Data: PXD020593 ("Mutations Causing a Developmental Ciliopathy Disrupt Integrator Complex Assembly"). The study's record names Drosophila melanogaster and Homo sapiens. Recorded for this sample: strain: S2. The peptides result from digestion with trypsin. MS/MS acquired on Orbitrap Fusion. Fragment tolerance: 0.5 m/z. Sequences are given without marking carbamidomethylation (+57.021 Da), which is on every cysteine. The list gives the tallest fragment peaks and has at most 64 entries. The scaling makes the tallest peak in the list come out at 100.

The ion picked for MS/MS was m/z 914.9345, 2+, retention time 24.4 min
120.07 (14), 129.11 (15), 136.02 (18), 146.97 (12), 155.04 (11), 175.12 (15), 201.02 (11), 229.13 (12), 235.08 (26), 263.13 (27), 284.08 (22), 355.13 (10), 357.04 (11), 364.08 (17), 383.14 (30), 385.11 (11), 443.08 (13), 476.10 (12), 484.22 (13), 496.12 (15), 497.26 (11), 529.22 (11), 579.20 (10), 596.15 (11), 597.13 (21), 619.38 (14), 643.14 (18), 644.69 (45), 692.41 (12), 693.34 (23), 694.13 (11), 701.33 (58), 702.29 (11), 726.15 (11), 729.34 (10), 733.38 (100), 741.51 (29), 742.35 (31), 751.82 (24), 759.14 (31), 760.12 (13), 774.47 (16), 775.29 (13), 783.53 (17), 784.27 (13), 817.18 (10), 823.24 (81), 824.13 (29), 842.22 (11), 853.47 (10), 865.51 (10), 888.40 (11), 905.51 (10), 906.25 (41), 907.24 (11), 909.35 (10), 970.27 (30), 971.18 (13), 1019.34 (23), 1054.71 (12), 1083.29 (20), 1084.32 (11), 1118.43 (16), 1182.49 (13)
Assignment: VYTPGEVLM[Oxidation]PEAGFM[Oxidation]R (prob. 99%)
PTMs: oxidation on M9 and oxidation on M15; Calculated monoisotopic mass: 1827.8535 Da; Error: +0.5 ppm; Cleavages seen: 10 of 15; Neutral mass: 1827.854 Da
Peak labels: y13^2 (733.38), y7 (823.24), parent-H2O^2 (906.25), y8 (970.27), y7 13C (824.13), b2 (263.13), a2 (235.08), y5 (597.13), y9 (1083.29), immonium Y (136.02), b3 (364.08), y1 (175.12), immonium F (120.07), y8 13C (971.18), y10 (1182.49), b4-H2O (443.08), y9 13C (1084.32), y6 (726.15), y5-H2O (579.20), y15^2 (865.51)